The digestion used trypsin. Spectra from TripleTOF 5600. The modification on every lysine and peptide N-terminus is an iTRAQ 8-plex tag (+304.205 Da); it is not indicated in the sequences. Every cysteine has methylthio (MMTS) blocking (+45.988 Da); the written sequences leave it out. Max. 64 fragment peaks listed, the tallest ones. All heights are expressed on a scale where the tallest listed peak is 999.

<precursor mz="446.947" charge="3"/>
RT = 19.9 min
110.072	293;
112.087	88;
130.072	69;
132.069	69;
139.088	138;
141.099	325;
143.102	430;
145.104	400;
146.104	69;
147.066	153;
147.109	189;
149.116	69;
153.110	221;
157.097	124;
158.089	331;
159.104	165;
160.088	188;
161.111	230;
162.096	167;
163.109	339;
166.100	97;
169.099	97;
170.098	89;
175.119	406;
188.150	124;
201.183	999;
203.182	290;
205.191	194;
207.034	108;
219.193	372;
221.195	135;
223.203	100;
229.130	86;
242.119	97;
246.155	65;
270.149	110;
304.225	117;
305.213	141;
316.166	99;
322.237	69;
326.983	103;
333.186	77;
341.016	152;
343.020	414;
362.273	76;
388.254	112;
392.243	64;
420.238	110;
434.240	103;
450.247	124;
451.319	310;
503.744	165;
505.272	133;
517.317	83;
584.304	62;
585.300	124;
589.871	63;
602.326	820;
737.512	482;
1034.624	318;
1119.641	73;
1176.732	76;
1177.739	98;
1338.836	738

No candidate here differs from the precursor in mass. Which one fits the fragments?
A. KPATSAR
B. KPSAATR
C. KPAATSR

Option A, KPATSAR. Matches among the b and y ions: 7 for A, 4 for B and 5 for C.

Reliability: secure
Labelled peaks:
- 112.087: imm R-17
- 175.119: y1
- 229.130: y2-17
- 246.155: y2
- 305.213: cleaved tag
- 316.166: y3-17
- 333.186: y3
- 434.240: y4
- 505.272: y5
- 585.300: y6-17
- 602.326: y6
- 737.512: b1
- 1338.836: p